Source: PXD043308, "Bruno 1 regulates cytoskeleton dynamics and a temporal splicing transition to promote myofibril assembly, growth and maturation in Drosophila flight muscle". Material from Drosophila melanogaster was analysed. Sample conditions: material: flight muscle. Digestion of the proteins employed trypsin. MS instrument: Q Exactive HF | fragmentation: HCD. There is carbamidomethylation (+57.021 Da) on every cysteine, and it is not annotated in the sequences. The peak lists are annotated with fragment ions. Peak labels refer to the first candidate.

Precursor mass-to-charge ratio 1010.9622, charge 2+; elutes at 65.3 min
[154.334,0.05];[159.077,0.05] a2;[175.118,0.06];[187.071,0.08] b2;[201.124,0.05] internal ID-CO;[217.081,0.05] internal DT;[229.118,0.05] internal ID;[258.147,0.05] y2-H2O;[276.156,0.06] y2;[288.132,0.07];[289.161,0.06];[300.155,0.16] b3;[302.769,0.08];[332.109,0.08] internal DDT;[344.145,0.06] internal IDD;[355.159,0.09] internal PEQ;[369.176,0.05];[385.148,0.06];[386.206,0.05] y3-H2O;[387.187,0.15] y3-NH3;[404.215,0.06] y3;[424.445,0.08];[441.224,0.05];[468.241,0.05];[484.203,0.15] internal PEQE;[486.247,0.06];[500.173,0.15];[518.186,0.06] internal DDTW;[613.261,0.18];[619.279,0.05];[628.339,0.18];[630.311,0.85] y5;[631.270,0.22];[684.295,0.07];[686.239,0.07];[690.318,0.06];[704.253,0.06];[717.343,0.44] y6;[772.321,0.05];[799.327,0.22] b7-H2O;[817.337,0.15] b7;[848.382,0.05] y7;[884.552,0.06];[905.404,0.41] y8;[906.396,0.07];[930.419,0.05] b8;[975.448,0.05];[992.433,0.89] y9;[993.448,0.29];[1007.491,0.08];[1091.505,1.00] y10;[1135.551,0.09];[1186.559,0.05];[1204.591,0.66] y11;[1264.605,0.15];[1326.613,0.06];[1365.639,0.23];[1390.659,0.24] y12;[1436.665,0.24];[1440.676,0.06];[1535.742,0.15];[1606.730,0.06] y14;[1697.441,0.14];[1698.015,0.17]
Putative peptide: DAIDDTWIVSGMSPEQEK
Estimated confidence: 0.99
Alternative assignments: -
Mods: none; Elemental formula: C86H133N21O33S; Error: +0.2 ppm; Bond coverage: 13 of 17; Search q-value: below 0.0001; From protein: Evolutionarily conserved signaling intermediate in Toll pathway, mitochondrial (ECSIT, Q9U6M0); Protein positions: 233-250; Taxon: Drosophila melanogaster; Measured neutral mass: 2019.910 Da
Likely interfering peptide: LGSEVVATEQGFIAGGTDNR/2 at m/z 1011.00, with y1 175.118, y2 289.161, y6 619.279, y7 690.318, y10 1007.491, y11 1135.551, y13 1365.639, y15 1535.742